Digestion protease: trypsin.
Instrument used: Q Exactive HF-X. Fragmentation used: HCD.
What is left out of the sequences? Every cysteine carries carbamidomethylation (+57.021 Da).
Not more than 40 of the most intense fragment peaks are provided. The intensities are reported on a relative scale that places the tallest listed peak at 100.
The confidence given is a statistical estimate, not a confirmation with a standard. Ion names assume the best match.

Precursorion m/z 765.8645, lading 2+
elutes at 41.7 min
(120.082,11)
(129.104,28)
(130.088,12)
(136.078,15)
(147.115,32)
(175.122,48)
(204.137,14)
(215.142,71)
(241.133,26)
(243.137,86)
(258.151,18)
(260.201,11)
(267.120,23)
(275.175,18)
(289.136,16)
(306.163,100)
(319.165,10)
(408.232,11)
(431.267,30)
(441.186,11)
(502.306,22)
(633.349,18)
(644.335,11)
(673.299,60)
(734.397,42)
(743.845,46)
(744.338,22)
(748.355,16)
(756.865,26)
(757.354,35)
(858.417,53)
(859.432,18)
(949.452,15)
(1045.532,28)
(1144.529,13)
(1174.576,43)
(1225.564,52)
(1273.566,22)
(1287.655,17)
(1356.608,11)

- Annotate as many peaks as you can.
    175.122 y1 +R
  306.163 y2 +M
  1144.529 y9
  1273.566 y10 +E
  673.299 b6
  949.452 b8 +LY
  1225.564 b10 +FE
  1356.608 b11 +M
  289.136 y2-17
  241.133 b2-17
  756.865 precursor-18^2+
  757.354 precursor-17^2+
  120.082 imm. F
  136.078 imm. Y

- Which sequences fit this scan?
  TREGNDLYFEMR
Assignment confidence: firm